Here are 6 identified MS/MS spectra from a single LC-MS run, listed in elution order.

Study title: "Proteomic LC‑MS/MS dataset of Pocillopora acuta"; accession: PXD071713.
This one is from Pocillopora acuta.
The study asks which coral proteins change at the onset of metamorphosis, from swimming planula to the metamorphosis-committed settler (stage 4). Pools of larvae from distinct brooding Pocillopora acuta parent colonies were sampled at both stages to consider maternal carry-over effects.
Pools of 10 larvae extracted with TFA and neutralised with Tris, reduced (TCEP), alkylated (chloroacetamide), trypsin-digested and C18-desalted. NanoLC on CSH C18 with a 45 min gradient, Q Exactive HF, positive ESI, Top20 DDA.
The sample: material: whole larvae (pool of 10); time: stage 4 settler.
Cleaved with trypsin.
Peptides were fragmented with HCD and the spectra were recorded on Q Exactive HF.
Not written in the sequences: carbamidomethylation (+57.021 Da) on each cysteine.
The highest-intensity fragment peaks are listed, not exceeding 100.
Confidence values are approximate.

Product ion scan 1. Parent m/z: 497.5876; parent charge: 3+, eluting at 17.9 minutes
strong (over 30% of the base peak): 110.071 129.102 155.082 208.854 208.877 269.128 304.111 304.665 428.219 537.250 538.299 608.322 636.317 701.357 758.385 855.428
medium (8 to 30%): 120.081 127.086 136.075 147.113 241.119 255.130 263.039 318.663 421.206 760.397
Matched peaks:
| m/z | ion |
|---|---|
| 110.071 | imm H |
| 127.086 | int PG-28 |
| 136.075 | imm Y |
| 155.082 | int PG |
| 269.128 | b5(2+) |
| 318.663 | b6(2+) |
| 421.206 | int GYTV |
| 428.219 | y7(2+) |
| 537.250 | b5 |
| 538.299 | y4 |
| 608.322 | a6 |
| 636.317 | b6 |
| 701.357 | y5 |
| 758.385 | y6 |
| 855.428 | y7 |
Possible identities:
* GREHGVPGYTVYR: 90%

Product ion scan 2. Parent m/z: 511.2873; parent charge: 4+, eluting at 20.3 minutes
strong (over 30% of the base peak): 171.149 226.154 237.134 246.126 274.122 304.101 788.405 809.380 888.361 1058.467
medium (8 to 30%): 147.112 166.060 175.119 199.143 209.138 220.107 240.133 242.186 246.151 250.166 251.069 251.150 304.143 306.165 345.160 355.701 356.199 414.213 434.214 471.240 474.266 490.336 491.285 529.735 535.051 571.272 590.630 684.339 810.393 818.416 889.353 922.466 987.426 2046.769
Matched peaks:
| m/z | ion |
|---|---|
| 175.119 | y1 |
| 242.186 | b2 |
| 434.214 | y3 |
| 491.285 | b13(3+) |
| 571.272 | y4 |
| 788.405 | y13(2+) |
| 809.380 | y6 |
| 922.466 | y7 |
Possible identities:
* IKPKPIDTQVITHHMQR: 90%

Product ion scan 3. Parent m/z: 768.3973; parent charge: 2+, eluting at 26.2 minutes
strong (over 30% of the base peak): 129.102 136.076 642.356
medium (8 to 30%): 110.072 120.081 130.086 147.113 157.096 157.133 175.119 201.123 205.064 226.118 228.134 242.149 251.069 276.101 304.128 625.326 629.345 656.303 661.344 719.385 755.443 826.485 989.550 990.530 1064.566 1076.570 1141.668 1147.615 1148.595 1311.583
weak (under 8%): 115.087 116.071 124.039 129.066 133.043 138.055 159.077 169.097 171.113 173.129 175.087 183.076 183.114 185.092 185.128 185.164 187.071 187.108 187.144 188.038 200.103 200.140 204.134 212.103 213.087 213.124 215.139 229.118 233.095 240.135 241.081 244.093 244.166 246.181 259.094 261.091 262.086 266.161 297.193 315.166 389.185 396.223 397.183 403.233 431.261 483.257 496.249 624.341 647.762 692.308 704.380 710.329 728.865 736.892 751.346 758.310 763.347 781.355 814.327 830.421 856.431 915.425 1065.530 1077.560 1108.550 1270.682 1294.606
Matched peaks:
| m/z | ion |
|---|---|
| 129.102 | y1-18 |
| 130.086 | y1-17 |
| 136.076 | imm Y |
| 147.113 | y1 |
| 157.133 | a2 |
| 185.128 | b2 |
| 242.149 | b3 |
| 246.181 | y2 |
| 276.101 | int GM[Oxidation]A |
| 389.185 | b4 |
| 396.223 | b5-64 |
| 397.183 | int PNGQ |
| 431.261 | y4 |
| 483.257 | b6-64 |
| 496.249 | int PNGQV |
| 625.326 | y6-17 |
| 642.356 | y6 |
| 692.308 | b7-18 |
| 755.443 | y7 |
| 763.347 | b8-18 |
| 781.355 | b8 |
| 826.485 | y8 |
| 989.550 | y9 |
| 1076.570 | y10 |
| 1147.615 | y11 |
Possible identities:
* ALGM[Oxidation]ASYAIPNGQVK: 99%

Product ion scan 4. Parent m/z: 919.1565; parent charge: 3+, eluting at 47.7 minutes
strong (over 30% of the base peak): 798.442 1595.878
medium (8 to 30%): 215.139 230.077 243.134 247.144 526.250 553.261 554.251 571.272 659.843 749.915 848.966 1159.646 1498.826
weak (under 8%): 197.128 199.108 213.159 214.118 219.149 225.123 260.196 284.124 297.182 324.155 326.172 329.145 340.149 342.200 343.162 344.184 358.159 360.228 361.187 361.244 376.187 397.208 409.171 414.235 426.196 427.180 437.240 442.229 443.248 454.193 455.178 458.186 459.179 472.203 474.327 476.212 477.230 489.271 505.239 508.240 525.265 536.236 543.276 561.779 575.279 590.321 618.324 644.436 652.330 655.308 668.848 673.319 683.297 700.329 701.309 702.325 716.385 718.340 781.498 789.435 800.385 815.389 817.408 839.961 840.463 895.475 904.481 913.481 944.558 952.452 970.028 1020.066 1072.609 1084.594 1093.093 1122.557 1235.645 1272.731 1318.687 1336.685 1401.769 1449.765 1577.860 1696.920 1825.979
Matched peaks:
| m/z | ion |
|---|---|
| 199.108 | int TP |
| 213.159 | int VI |
| 214.118 | int NV |
| 215.139 | a2 |
| 219.149 | int VF-28 |
| 225.123 | b2-18 |
| 230.077 | int DN |
| 243.134 | b2 |
| 247.144 | int VF |
| 260.196 | y2 |
| 324.155 | int PPE |
| 326.172 | int IET-18 |
| 329.145 | int DNV |
| 340.149 | b3-18 |
| 342.200 | int VIE |
| 343.162 | int LDN |
| 344.184 | int IET |
| 358.159 | b3 |
| 360.228 | int FVI |
| 361.187 | int NVF |
| 361.244 | y3 |
| 437.240 | int PPEL |
| 442.229 | int LDNV |
| 443.248 | int VIET |
| 454.193 | b4-18 |
| 455.178 | b4-17 |
| 472.203 | b4 |
| 474.327 | y4 |
| 476.212 | int DNVF |
| 489.271 | int FVIE |
| 543.276 | a5 |
| 553.261 | b5-18 |
| 554.251 | b5-17 |
| 571.272 | b5 |
| 644.436 | y6 |
| 652.330 | int PPELSQ |
| 700.329 | b6-18 |
| 701.309 | b6-17 |
| 718.340 | b6 |
| 749.915 | y13(2+) |
| 781.498 | y7 |
| 789.435 | y14-18(2+) |
| 798.442 | y14(2+) |
| 800.385 | b7-17 |
| 817.408 | b7 |
| 839.961 | y15-18(2+) |
| 840.463 | y15-18(2+) M+1 |
| 848.966 | y15(2+) |
| 904.481 | y16-18(2+) |
| 913.481 | y16(2+) |
| 944.558 | y8 |
| 970.028 | y17(2+) |
| 1072.609 | y9 |
| 1084.594 | y19-17(2+) |
| 1093.093 | y19(2+) |
| 1159.646 | y10 |
| 1272.731 | y11 |
| 1336.685 | b12-18 |
| 1401.769 | y12 |
| 1498.826 | y13 |
| 1577.860 | y14-18 |
| 1595.878 | y14 |
| 1696.920 | y15 |
| 1825.979 | y16 |
Possible identities:
* ELDNVFVIETPPELSQYHGILTIK: 99%

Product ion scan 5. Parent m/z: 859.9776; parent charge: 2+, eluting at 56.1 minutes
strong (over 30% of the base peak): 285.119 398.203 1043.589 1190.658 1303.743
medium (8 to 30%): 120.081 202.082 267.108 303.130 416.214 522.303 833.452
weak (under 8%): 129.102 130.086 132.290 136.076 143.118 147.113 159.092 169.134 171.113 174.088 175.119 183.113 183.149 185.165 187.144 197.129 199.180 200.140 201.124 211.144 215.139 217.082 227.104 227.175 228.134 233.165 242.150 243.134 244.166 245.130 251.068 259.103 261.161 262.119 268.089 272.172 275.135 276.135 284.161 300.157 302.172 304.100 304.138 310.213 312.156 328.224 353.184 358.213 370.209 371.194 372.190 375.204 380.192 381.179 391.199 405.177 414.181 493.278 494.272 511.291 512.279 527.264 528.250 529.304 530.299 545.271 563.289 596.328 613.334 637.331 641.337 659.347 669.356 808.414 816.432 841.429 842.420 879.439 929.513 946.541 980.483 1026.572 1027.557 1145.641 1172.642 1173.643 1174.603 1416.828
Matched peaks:
| m/z | ion |
|---|---|
| 120.081 | imm F |
| 169.134 | int PV-28 |
| 174.088 | a2 |
| 175.119 | y1 |
| 183.113 | int LS-18 |
| 183.149 | int PL-28 |
| 187.144 | int TI-28 |
| 197.129 | int PV |
| 199.180 | int II-28 |
| 201.124 | int LS |
| 202.082 | b2 |
| 211.144 | int PL |
| 215.139 | int TI |
| 227.175 | int II |
| 233.165 | int IF-28 |
| 245.130 | int FP |
| 261.161 | int IF |
| 275.135 | a3 |
| 284.161 | int STI-18 |
| 285.119 | b3-18 |
| 302.172 | int STI |
| 303.130 | b3 |
| 310.213 | int LPV |
| 312.156 | int PVD |
| 328.224 | int TII |
| 358.213 | y3-17 |
| 398.203 | b4-18 |
| 416.214 | b4 |
| 511.291 | b5-18 |
| 522.303 | y4 |
| 529.304 | b5 |
| 637.331 | y5 |
| 659.347 | b6-17 |
| 816.432 | y7-17 |
| 833.452 | y7 |
| 929.513 | y8-17 |
| 946.541 | y8 |
| 1026.572 | y9-17 |
| 1043.589 | y9 |
| 1172.642 | y10-18 |
| 1190.658 | y10 |
| 1303.743 | y11 |
| 1416.828 | y12 |
Possible identities:
* NSTIIFPLPVDFLSR: 99%

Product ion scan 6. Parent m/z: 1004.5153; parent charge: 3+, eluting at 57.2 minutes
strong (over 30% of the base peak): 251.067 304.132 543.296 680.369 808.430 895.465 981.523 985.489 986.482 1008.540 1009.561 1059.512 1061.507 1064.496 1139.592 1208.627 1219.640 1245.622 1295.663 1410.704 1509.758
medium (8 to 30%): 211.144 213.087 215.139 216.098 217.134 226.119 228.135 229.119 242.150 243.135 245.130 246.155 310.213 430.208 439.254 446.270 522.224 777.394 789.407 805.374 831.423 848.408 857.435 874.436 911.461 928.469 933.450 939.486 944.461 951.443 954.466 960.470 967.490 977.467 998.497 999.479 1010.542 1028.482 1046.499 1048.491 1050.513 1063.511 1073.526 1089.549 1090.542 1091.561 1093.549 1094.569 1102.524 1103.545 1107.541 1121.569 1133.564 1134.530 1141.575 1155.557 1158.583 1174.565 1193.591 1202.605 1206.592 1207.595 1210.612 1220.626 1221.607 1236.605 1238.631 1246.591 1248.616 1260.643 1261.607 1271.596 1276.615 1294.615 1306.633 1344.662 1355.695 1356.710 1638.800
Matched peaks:
| m/z | ion |
|---|---|
| 246.155 | y2 |
| 310.213 | int LPV |
| 430.208 | int PFGQ |
| 439.254 | int PVLE |
| 446.270 | y4 |
| 522.224 | b5 |
| 680.369 | y6 |
| 808.430 | y7 |
| 895.465 | y8 |
| 998.497 | precursor-18(3+) |
| 1008.540 | y9 |
| 1046.499 | b10-18 |
| 1064.496 | b10 |
| 1121.569 | y10-18 |
| 1139.592 | y10 |
| 1220.626 | y11-18 |
| 1221.607 | y11-17 |
| 1260.643 | b12 |
| 1295.663 | y12 |
| 1355.695 | b13-18 |
| 1356.710 | b13-17 |
| 1410.704 | y13 |
| 1509.758 | y14 |
| 1638.800 | y15 |
Possible identities:
* ASSEFPFGQLPVLEVDGVMLSQSFSIAR: 99%